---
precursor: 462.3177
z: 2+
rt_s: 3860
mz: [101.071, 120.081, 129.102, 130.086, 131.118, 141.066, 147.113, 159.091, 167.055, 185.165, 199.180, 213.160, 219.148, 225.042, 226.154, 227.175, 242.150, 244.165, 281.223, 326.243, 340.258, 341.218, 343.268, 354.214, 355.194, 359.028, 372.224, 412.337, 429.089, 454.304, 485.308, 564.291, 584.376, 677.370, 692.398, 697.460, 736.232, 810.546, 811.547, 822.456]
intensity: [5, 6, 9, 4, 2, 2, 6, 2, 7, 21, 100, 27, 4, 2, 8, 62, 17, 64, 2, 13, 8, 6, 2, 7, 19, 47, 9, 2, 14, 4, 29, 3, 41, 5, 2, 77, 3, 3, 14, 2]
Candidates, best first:
1) LLLVIQPK (0.99)
PTMs: none
Mass error: -0.7 ppm
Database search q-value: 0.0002
Protein: Uncharacterized protein, isoform B (Dmel\CG15824, Q9VPV1)
Residues: 227-234
Order not shown by the fragments: none
Matched peaks: 101.071 -> Imm-Q, 129.102 -> y1-H2O, 130.086 -> y1-NH3, 147.113 -> y1, 185.165 -> int(LV-CO), 199.180 -> a2, 213.160 -> int(LV), 226.154 -> y2-H2O, 227.175 -> b2, 242.150 -> int(IQ), 244.165 -> y2, 326.243 -> int(LLV), 340.258 -> b3, 341.218 -> int(VIQ), 354.214 -> y3-H2O, 355.194 -> y3-NH3, 372.224 -> y3, 454.304 -> int(LVIQ), 485.308 -> y4, 584.376 -> y5, 697.460 -> y6, 810.546 -> y7

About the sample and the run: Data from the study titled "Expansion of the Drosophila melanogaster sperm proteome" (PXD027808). Source species: Drosophila melanogaster. Proteomic analysis of sperm isolated from seminal vesicles of Drosophila melanogaster males to expand the sperm proteome. Sperm came from 7-day-old virgin and mated males, about 300 males pooled per replicate, with two biological replicates per condition planned. Recorded for this sample: strain: w1118; material: sperm from seminal vesicles; time: 7 days old; medium: cornmeal medium. Digest: trypsin. The mass spectrometer was Q Exactive.